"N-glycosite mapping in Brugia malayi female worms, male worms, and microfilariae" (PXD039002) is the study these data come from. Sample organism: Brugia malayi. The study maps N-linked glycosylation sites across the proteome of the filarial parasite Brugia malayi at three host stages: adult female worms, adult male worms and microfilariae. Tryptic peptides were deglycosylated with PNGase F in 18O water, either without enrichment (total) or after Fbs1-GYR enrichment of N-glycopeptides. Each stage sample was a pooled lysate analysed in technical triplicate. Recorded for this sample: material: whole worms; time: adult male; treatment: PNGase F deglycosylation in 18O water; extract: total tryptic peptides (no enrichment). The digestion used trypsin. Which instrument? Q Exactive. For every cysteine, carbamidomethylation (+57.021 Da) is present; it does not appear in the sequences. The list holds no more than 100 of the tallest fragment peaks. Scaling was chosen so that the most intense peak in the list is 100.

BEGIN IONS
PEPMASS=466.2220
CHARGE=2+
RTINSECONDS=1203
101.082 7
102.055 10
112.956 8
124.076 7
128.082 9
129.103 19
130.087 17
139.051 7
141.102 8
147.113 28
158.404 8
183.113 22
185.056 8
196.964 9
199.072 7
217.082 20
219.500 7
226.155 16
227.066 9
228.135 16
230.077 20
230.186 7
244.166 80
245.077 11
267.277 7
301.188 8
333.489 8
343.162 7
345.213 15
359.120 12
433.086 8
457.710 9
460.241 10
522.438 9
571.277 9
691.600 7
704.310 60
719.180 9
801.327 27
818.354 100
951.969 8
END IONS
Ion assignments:
mz,ion
147.113,y1 +K
244.166,y2 +P
345.213,y3 +T
460.241,y4 +D
704.310,y6 +DE
818.354,y7 +N
228.135,b2 +IN
343.162,b3 +D
129.103,y1-H2O
130.087,y1-NH3
226.155,y2-H2O
571.277,y5-H2O
801.327,y7-NH3
457.710,prec-NH3++
199.072,int(DT-H2O)
217.082,int(DT)
227.066,int(DE-H2O)
230.077,int(ND)
245.077,int(DE)
359.120,int(NDE)
102.055,immonium E
Top hit: INDEDTPK (0.99)
Error: +0.0 ppm | Matched intensity: 75%